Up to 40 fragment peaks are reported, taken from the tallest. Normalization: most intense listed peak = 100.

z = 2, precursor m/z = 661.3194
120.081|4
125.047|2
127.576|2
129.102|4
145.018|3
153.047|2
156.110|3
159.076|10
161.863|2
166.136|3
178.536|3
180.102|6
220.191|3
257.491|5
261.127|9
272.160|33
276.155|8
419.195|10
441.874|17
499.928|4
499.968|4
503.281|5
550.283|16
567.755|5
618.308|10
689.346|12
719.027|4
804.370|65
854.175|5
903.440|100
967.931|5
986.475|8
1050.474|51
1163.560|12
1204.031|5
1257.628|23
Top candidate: SALM[+15.9949]VDADQVEK, high
Mods: oxidation on M4; Calculated monoisotopic mass: 1320.6231 Da; Error: +0.8 ppm; Intensity explained: 73%; Protein match: Large ribosomal subunit protein bL31c (RPL31, Q9FWS4); Organism: Arabidopsis thaliana
Peaks accounted for:
276.155,y2
503.281,y4
618.308,y5
689.346,y6
804.370,y7
903.440,y8
1050.474,y9
1163.560,y10
159.076,b2
272.160,b3
419.195,b4
129.102,y1-H2O
986.475,y9-CH4SO
261.127,internal LM[+15.9949]

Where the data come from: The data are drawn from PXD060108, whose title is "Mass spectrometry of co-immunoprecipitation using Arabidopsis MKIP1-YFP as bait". The sample is from Arabidopsis thaliana. Recorded for this sample: strain: Col-0; extract: anti-YFP co-immunoprecipitate. Proteins were proteolysed with trypsin. Instrument used: Q Exactive. The peak lists were processed by MaxQuant, which moves fragments of known charge to their 1+ m/z.